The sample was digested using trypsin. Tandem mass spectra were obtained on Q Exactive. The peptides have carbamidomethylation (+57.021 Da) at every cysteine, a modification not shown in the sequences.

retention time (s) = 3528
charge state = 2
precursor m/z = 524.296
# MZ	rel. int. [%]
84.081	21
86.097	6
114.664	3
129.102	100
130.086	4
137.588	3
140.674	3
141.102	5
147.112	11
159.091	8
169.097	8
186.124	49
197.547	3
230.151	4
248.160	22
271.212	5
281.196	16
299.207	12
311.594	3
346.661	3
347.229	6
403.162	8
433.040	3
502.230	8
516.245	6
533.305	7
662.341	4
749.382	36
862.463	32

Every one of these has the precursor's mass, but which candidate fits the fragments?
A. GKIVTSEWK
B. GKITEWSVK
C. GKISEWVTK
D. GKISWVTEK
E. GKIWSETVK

C
The b and y ion matches total 5 for A, 5 for B, 9 for C, 6 for D and 6 for E.

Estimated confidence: 99%
Explained peaks: 129.102: y(1)-H2O, 186.124: b(2), 749.382: y(6), 862.463: y(7), 248.160: y(2), 84.081: imm(K-NH3), 281.196: b(3)-H2O, 299.207: b(3), 147.112: y(1), 159.091: imm(W), 502.230: int SEWV, 169.097: b(2)-NH3, 403.162: int SEW, 533.305: y(4), 516.245: int ISEW, 86.097: imm(L/I), 347.229: y(3), 271.212: a(3), 130.086: y(1)-NH3, 230.151: y(2)-H2O, 662.341: y(5)